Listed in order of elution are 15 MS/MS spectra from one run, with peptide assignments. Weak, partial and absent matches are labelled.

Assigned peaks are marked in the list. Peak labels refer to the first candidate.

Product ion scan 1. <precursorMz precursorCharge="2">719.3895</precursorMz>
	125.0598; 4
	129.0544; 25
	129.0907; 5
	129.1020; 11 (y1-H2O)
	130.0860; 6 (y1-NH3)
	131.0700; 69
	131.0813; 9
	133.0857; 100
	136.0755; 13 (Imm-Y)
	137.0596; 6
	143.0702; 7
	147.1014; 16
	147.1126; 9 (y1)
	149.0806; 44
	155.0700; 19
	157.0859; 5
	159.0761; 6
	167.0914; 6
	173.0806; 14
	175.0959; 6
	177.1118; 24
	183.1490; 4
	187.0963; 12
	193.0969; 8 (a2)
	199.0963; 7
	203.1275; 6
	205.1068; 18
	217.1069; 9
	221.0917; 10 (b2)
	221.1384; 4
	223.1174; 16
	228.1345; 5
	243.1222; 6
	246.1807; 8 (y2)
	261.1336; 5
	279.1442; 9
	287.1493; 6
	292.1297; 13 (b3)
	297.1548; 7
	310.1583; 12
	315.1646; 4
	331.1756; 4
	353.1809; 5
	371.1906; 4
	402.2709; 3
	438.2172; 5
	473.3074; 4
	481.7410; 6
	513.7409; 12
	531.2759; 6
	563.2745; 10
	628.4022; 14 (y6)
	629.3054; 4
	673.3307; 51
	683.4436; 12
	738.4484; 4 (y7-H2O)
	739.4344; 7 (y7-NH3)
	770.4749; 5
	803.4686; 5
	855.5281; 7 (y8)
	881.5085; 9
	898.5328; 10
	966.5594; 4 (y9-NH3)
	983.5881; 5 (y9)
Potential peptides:
- GYAYQVQPALTVK (prob. 90%)
Mass error: -1.3 ppm; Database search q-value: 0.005; Termini: one end was not made by the enzyme

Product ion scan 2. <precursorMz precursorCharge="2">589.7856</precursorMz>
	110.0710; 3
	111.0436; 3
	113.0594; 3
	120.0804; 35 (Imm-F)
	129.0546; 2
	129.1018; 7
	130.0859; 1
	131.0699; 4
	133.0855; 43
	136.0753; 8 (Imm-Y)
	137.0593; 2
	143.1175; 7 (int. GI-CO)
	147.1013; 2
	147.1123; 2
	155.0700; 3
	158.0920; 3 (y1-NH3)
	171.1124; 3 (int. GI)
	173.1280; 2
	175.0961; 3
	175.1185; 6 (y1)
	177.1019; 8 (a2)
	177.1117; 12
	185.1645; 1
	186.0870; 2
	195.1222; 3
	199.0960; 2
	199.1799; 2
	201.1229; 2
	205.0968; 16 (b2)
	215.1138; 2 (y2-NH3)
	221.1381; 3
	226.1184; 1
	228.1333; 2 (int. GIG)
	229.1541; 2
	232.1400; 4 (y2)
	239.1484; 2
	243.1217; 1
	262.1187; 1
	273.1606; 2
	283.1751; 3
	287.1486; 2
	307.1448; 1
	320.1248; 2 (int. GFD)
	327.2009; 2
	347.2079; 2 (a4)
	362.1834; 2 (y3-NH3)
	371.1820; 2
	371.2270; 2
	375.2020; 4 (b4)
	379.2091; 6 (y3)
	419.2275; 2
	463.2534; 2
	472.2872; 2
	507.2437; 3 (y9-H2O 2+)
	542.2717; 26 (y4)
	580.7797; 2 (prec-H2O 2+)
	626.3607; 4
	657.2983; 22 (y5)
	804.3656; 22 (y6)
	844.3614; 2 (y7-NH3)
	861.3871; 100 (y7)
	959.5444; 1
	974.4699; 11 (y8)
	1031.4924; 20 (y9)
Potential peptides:
- FGIGFDYFGR (prob. 99%)
Mass error: +0.9 ppm; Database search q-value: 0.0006; Termini: one end was not made by the enzyme

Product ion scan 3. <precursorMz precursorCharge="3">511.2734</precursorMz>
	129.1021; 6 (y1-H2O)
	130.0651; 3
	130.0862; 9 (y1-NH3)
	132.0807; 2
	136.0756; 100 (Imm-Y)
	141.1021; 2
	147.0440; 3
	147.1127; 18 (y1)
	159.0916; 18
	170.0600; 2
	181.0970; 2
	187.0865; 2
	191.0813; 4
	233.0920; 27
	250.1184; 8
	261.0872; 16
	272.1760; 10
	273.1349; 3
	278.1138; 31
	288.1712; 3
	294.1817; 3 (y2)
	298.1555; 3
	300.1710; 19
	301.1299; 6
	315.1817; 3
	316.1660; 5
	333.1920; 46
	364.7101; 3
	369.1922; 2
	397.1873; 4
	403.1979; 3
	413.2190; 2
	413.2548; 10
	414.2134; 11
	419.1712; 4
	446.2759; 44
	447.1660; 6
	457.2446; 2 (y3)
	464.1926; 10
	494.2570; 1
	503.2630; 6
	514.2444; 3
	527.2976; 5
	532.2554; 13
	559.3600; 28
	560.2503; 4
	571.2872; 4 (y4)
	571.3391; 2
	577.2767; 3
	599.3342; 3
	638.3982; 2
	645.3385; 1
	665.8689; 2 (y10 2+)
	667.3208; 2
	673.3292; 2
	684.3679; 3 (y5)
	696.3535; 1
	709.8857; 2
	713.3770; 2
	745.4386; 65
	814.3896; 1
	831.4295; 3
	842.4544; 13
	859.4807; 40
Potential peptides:
- NSFRPVFLNYFK (prob. 95%)
Mass error: +0.0 ppm; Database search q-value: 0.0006; Termini: one end was not made by the enzyme

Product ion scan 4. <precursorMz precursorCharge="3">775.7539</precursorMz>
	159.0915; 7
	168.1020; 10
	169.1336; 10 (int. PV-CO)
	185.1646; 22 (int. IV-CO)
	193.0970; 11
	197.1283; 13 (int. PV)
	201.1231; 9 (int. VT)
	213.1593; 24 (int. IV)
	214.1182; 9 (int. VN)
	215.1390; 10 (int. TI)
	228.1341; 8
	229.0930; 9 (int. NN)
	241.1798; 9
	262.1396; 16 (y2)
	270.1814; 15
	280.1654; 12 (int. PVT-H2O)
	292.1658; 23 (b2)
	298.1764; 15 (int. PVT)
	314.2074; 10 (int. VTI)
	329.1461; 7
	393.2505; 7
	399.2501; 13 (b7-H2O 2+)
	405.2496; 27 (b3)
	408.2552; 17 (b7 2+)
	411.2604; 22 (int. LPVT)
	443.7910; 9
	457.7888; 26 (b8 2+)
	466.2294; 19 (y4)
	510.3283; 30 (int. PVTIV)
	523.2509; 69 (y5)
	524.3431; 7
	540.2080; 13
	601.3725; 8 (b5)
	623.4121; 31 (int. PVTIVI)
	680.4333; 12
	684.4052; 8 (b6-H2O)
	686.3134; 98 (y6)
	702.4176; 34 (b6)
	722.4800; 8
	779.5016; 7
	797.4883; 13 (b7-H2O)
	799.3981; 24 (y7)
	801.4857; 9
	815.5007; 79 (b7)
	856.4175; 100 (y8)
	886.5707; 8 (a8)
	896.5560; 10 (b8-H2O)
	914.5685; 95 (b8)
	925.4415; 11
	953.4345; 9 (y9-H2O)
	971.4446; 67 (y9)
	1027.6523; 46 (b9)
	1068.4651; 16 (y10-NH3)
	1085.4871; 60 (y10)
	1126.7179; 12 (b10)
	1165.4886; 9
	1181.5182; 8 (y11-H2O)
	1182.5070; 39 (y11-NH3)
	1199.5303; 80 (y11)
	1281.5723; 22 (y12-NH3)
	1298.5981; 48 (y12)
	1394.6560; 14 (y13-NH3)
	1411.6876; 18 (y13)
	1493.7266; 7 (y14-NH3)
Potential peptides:
- YKLPVTIVIVNNN(deam)GIYGGFDK (prob. 99%)
Mass error: -0.8 ppm; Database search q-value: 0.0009

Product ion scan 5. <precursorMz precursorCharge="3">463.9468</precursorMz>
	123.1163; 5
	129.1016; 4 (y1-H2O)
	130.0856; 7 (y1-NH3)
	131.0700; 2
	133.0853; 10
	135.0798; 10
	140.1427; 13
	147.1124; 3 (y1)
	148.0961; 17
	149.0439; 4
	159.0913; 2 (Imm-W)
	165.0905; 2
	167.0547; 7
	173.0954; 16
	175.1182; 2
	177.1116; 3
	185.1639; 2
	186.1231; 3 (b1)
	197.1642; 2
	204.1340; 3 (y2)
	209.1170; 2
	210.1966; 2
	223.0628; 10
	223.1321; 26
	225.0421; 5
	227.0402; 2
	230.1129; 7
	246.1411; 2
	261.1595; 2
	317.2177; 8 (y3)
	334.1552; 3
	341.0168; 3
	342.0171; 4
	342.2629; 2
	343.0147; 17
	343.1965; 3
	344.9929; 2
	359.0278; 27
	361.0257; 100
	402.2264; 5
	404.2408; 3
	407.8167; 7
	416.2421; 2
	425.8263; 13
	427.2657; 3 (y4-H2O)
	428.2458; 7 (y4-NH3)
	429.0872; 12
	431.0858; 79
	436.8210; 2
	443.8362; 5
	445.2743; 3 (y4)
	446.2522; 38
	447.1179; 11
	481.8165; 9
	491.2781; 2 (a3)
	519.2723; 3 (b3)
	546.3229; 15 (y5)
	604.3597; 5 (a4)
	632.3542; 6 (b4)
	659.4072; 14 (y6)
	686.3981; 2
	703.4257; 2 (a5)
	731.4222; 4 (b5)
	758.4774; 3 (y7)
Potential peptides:
- (cam)-KWFLVITQLGK (prob. 20%)
- K(cam)WFLVITQLGK (prob. 15%)

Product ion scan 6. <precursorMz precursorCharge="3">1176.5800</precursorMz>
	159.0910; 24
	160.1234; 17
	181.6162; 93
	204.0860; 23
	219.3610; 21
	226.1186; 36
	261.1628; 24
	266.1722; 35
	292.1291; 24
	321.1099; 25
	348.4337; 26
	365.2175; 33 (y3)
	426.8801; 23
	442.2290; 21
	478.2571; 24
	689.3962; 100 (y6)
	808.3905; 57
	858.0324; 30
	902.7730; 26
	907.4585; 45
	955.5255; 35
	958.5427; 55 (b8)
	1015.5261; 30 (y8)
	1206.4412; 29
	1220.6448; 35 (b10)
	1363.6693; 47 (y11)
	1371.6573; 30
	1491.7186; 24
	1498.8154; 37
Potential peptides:
- AVINQRLYFDM(ox)GTLYQSFANYYYPQVFAK with an M+1 precursor (prob. 60%)

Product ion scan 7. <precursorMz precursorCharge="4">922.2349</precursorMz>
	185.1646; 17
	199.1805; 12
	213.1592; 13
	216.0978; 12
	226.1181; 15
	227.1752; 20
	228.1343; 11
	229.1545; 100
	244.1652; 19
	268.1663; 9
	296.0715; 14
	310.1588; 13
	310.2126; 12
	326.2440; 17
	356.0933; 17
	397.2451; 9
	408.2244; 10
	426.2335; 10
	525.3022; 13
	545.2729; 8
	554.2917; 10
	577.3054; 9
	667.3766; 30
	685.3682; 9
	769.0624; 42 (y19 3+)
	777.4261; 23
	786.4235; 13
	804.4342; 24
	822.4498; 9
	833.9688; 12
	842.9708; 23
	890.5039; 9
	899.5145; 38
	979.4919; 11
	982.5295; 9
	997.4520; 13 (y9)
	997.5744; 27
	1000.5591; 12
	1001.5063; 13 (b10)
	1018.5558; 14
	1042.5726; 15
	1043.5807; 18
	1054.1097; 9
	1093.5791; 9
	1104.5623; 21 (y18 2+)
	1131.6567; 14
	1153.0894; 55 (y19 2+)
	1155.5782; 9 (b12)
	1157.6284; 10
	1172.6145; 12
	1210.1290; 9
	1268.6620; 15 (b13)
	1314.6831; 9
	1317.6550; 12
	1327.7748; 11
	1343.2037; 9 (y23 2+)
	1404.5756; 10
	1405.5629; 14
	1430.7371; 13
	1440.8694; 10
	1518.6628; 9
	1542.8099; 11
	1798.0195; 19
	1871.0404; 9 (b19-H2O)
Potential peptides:
- LSGGPFVTNQPGLLPPLVTTK(bio)FVVHDQGNSSPR (prob. 35%)

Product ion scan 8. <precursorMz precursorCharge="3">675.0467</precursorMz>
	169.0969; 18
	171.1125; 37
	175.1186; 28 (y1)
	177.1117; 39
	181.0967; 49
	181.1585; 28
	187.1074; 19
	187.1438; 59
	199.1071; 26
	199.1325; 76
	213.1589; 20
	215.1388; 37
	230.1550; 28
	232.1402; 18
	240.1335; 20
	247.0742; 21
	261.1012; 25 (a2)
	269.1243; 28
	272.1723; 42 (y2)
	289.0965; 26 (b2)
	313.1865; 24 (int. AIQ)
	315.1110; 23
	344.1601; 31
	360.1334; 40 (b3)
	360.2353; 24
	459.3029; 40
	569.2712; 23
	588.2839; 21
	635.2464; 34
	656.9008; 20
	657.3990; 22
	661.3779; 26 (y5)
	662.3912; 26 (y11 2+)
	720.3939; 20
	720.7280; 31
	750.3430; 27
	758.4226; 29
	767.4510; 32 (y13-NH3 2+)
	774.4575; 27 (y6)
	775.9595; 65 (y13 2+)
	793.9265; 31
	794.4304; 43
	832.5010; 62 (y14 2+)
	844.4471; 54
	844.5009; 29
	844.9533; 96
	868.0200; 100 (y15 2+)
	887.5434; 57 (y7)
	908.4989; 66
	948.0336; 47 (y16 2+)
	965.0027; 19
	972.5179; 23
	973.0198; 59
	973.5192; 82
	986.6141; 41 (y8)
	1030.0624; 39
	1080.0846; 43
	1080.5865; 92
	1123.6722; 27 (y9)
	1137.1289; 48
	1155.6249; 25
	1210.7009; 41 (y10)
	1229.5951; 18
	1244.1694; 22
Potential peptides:
- (cam)-AC(cam)AIQVLSHVLLNFKPR (prob. 85%)
Mass error: -0.7 ppm; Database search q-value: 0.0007

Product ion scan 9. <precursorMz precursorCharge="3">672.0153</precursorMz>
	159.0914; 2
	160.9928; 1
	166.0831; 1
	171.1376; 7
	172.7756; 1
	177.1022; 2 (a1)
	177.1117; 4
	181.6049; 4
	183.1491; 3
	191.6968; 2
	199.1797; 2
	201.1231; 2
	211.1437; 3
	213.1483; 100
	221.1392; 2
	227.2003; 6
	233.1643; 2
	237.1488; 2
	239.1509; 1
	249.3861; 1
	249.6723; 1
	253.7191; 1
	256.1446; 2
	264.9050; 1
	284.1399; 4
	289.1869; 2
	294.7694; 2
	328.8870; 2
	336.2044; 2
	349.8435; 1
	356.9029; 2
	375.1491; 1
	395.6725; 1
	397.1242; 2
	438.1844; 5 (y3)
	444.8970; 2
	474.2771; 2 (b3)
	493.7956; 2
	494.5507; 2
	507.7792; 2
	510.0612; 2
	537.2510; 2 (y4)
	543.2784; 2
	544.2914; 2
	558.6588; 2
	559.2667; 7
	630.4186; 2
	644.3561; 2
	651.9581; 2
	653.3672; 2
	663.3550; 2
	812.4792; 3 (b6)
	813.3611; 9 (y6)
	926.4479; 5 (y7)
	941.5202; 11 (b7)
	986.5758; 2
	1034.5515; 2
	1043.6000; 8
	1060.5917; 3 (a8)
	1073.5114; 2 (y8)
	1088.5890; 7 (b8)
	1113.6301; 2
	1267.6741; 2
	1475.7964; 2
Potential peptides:
- (cam)-FLRPQLEFIFEVC(cam)MK (prob. 65%)

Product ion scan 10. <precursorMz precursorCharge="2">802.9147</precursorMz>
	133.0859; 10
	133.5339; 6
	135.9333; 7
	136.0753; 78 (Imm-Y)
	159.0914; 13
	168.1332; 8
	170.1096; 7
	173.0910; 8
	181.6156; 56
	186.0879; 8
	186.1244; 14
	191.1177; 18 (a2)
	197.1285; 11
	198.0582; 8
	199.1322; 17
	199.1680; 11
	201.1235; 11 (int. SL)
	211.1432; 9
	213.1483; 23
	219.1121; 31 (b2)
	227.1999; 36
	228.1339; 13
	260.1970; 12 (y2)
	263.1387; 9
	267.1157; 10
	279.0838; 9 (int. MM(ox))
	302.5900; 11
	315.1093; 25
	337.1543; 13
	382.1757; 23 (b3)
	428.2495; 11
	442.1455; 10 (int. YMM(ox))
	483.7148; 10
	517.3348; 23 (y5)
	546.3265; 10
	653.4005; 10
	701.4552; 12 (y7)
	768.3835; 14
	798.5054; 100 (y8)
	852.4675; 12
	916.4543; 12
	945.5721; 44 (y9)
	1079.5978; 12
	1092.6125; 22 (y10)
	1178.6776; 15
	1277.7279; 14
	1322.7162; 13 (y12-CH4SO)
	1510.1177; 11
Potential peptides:
- AFYMM(ox)FPALGSLLK (prob. 98%)
Mass error: +0.4 ppm; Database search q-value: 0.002; Termini: one end was not made by the enzyme

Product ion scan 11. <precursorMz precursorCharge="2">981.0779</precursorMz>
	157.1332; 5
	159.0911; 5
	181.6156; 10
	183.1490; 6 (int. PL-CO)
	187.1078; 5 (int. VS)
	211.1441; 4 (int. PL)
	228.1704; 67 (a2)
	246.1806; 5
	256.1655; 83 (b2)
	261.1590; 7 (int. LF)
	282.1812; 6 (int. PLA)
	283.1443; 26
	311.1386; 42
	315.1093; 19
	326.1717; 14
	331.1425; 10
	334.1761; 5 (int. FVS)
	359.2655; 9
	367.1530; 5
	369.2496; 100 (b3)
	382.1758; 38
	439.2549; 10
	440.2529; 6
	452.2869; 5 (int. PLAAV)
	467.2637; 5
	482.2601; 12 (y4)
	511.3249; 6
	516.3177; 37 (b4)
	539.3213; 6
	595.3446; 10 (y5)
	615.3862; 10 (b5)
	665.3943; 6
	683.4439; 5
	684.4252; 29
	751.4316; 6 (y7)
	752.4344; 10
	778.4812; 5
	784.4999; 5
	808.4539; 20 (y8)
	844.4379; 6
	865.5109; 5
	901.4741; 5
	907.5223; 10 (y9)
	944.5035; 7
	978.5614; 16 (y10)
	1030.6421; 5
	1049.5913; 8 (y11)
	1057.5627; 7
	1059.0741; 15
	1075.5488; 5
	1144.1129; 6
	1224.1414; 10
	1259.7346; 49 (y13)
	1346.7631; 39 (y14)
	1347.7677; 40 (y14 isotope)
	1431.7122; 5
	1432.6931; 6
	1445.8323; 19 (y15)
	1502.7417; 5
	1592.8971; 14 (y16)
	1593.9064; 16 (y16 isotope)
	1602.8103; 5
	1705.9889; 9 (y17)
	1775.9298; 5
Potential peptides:
- (cam)-VVLFVSPLAAVGGVITYAK (prob. 75%)

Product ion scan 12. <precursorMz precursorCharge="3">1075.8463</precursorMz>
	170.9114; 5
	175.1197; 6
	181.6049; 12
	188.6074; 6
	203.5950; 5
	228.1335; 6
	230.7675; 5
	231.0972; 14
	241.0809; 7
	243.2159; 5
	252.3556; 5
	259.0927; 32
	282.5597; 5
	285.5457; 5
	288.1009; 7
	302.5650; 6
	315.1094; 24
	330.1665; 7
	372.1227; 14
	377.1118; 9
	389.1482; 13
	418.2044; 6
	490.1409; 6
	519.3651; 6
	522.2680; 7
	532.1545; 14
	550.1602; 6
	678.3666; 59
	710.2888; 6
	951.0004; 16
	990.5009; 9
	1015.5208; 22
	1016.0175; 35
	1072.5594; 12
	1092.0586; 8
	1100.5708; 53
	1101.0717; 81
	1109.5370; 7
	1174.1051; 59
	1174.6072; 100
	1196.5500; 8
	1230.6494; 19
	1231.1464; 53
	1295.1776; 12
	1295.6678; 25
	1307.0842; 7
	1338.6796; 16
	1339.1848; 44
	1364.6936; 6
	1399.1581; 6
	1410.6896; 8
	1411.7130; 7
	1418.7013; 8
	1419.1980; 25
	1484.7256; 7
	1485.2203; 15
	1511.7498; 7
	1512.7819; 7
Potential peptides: no confident match

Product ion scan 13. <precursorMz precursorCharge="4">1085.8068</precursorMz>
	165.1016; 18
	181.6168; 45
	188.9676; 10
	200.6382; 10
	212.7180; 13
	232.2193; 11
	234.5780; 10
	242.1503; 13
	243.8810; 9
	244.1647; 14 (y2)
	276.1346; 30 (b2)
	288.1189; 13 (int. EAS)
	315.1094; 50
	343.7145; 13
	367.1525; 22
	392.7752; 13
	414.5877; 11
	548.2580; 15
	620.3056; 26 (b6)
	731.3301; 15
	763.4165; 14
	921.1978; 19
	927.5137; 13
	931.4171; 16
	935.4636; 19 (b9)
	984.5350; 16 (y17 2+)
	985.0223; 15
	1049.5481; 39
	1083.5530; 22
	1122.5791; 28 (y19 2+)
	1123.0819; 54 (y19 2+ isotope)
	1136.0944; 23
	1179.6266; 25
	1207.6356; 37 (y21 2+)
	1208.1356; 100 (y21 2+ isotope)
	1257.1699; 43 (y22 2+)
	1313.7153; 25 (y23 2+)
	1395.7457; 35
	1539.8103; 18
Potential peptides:
- FQSSAVMALQEASEAYLVGLFEDTNLC(cam)AIHAKRVTIMPK with an M+1 precursor (prob. 60%)

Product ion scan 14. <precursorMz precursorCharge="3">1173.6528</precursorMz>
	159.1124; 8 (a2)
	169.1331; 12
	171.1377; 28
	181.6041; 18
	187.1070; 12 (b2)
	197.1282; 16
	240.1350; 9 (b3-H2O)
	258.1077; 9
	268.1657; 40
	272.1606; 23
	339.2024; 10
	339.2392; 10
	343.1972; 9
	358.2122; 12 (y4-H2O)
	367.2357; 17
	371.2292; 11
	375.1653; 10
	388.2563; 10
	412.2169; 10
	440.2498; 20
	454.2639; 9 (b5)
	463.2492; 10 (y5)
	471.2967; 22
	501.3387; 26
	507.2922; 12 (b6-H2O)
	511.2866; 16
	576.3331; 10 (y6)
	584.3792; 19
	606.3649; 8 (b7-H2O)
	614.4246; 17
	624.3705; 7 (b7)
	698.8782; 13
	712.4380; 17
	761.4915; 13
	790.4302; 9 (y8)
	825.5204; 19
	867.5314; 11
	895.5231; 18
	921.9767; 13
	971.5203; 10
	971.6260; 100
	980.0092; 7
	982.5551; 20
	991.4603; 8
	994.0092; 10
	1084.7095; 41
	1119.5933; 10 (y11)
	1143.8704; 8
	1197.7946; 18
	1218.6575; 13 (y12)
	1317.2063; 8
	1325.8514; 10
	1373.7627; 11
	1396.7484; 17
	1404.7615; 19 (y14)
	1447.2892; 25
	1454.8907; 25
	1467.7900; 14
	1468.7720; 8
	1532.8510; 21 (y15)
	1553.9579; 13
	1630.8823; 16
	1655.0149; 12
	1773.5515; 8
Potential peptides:
- SVAPVAVFIEASETDLKLIKSVVSEIVDLSAASK with an M+3 precursor (prob. 90%)

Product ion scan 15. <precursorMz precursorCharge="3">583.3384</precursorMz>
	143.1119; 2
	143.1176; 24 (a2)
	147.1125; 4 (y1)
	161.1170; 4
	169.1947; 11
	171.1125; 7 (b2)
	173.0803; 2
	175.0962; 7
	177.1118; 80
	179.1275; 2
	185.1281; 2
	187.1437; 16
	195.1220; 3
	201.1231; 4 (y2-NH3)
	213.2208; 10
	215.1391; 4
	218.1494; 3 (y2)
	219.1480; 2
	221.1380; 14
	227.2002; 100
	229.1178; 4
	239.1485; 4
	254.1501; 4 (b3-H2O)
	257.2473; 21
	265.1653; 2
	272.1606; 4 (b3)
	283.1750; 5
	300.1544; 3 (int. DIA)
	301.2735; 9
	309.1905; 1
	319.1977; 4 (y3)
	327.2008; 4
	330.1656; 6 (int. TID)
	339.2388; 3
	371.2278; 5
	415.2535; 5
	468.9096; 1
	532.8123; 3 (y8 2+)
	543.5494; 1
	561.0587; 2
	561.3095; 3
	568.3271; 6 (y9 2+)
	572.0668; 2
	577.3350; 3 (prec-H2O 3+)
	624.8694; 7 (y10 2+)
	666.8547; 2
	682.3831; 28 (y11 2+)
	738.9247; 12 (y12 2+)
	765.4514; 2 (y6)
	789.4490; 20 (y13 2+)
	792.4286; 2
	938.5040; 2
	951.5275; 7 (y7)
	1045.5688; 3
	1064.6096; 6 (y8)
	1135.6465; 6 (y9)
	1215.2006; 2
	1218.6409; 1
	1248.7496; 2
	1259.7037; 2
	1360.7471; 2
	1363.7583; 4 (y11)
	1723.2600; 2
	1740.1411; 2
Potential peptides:
- GITIDIALWK(me3)FETAK (prob. 85%)
Mass error: +0.8 ppm; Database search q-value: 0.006

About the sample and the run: The biological material was derived from Drosophila melanogaster. Recorded for this sample: material: ovary; extract: streptavidin-enriched biotinylated peptides. Proteins were proteolysed with trypsin. Instrument and fragmentation method: Orbitrap Eclipse, HCD.